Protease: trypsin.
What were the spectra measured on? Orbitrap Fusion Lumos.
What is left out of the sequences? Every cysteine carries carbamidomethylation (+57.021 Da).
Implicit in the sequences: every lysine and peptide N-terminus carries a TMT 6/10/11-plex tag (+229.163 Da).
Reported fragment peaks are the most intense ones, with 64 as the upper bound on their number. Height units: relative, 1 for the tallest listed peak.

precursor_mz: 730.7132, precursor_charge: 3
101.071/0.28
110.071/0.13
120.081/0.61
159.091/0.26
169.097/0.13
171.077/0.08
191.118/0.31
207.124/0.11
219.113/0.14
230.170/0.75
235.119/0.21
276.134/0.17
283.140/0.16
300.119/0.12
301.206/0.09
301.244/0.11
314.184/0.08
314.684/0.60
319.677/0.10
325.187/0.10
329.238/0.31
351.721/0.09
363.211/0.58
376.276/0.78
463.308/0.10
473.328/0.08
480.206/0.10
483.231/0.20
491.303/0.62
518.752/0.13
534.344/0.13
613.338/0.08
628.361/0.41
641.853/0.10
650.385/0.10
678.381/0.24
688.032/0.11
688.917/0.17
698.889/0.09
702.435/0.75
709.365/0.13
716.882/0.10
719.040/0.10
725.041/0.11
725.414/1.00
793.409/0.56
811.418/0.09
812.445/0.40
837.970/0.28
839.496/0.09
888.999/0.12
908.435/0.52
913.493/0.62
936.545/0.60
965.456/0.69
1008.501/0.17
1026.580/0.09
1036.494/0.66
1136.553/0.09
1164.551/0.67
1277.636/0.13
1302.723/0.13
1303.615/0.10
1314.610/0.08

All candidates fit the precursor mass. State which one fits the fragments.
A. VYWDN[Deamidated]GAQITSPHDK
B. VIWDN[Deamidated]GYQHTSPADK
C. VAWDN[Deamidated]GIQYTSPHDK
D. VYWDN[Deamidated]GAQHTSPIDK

Option: A; peptide: VYWDN[Deamidated]GAQITSPHDK. Matched b and y fragment ions: 19 for A, 3 for B, 10 for C and 12 for D.

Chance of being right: 99%
Peak identities: {"Q immonium": 101.07, "H immonium": 110.07, "W immonium": 159.09, "internal-PH-28": 207.12, "tag ion": 230.17, "internal-PH": 235.12, "a1": 301.24, "y3^2": 314.68, "b1": 329.24, "y4^2": 363.21, "y1": 376.28, "y2": 491.30, "y9^2": 613.34, "y3": 628.36, "y10^2": 641.85, "a3": 650.39, "b3": 678.38, "p-17^3": 725.04, "y4": 725.41, "b4": 793.41, "y5": 812.45, "b5": 908.44, "y6": 913.49, "b6": 965.46, "a7": 1008.50, "y7": 1026.58, "b7": 1036.49, "a8": 1136.55, "b8": 1164.55, "b9": 1277.64}